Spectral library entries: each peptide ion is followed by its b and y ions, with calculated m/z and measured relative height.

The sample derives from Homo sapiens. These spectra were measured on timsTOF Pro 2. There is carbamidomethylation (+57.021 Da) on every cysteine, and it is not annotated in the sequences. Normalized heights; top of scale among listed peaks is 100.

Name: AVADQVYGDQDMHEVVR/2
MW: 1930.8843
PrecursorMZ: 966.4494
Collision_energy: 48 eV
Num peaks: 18
242.1499 65 b3
274.1874 79 y2
357.1768 38 b4
373.2558 62 y3
485.2354 95 b5
502.2984 53 y4
584.3038 70 b6
639.3573 34 y5
747.3672 100 b7
770.3978 59 y6
804.3887 41 b8
885.4247 34 y7
919.4156 28 b9
1013.4833 57 y8
1128.5103 76 y9
1185.5317 66 y10
1348.5950 17 y11
1447.6635 42 y12

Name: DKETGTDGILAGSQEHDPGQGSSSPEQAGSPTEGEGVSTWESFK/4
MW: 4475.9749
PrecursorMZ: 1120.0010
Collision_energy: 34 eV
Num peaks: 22
510.2558 84 y4
696.3351 52 y5
747.3156 30 b7
777.3596 100 y14^2+
797.3828 38 y6
820.8755 71 y15^2+
849.3863 49 y16^2+
877.8950 67 b17^2+
884.4149 60 y7
884.9048 15 y17^2+
983.4833 45 y8
1040.5048 43 y9
1061.9818 49 y20^2+
1178.0201 74 b24^2+
1221.0406 51 y24^2+
1226.5466 34 b25^2+
1226.5688 38 y11
1291.0679 48 b26^2+
1355.0972 58 b27^2+
1355.6113 34 y12
1362.1071 41 y27^2+
1462.6425 55 b30^2+

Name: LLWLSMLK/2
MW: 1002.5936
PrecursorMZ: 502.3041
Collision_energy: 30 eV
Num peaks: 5
391.2374 69 y3
413.2547 56 b3
478.2694 100 y4
591.3535 52 y5
777.4327 64 y6

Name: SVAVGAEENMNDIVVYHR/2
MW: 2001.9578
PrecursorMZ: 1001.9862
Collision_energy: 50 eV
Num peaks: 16
312.1779 55 y2
357.2133 31 b4
475.2412 66 y3
485.2718 86 b6
574.3096 100 y4
673.3780 55 y5
743.3570 53 b8
786.4621 38 y6
857.4000 37 b9
901.4890 72 y7
1015.5320 66 y8
1146.5724 16 y9
1217.5103 18 b12
1260.6154 37 y10
1389.6580 40 y11
1518.7006 40 y12